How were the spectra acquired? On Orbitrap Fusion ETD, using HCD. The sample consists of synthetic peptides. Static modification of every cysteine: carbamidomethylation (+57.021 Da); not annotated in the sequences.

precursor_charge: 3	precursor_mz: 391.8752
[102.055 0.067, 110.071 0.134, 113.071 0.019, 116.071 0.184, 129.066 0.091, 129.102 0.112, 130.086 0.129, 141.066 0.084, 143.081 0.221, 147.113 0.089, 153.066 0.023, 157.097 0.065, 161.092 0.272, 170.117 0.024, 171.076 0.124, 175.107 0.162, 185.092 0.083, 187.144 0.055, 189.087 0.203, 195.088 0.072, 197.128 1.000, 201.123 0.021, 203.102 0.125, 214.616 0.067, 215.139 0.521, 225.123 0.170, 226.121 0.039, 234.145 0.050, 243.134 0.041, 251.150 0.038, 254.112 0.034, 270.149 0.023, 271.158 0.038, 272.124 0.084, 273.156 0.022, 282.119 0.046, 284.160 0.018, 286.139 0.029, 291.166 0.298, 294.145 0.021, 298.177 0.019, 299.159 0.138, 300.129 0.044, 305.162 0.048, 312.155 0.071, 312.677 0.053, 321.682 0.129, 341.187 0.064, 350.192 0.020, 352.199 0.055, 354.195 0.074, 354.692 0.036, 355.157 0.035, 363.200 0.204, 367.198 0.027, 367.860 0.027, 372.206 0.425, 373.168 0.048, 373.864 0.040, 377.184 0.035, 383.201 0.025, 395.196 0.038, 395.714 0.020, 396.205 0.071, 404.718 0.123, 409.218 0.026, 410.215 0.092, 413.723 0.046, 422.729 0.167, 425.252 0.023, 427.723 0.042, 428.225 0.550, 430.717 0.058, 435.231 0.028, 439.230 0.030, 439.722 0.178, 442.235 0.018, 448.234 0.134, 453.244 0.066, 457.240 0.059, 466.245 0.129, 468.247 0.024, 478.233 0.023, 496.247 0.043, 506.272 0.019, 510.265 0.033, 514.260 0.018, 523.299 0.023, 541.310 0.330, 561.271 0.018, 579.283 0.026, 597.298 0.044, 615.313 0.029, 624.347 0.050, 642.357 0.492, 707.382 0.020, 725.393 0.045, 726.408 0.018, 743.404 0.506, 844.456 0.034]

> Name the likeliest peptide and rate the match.
ELSTTTIHGSK 0.99

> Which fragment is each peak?
102.06 -> a1; 110.07 -> imm. H; 129.10 -> y1-H2O; 130.09 -> y1-NH3; 147.11 -> y1; 161.09 -> internal ST-CO; 171.08 -> internal ST-H2O; 175.11 -> internal TT-CO; 185.09 -> internal TT-H2O; 189.09 -> internal ST; 195.09 -> internal HG; 201.12 -> internal LS; 203.10 -> internal TT; 214.62 -> y4++; 215.14 -> a2; 225.12 -> b2-H2O; 234.15 -> y2; 243.13 -> b2; 251.15 -> internal IH; 271.16 -> y5++; 273.16 -> y3-H2O; 282.12 -> internal HGS; 291.17 -> y3; 312.16 -> b3-H2O; 312.68 -> y6-H2O++; 321.68 -> y6++; 352.20 -> internal TIH; 363.20 -> y7-H2O++; 372.21 -> y7++; 409.22 -> internal TIHG; 410.22 -> y4-H2O; 413.72 -> y8-H2O++; 422.73 -> y8++; 428.23 -> y4; 453.24 -> internal TTIH; 457.24 -> y9-H2O++; 466.25 -> y9++; 514.26 -> b10++; 523.30 -> y5-H2O; 541.31 -> y5; 624.35 -> y6-H2O; 642.36 -> y6; 725.39 -> y7-H2O; 726.41 -> y7-H2O isotope; 743.40 -> y7; 844.46 -> y8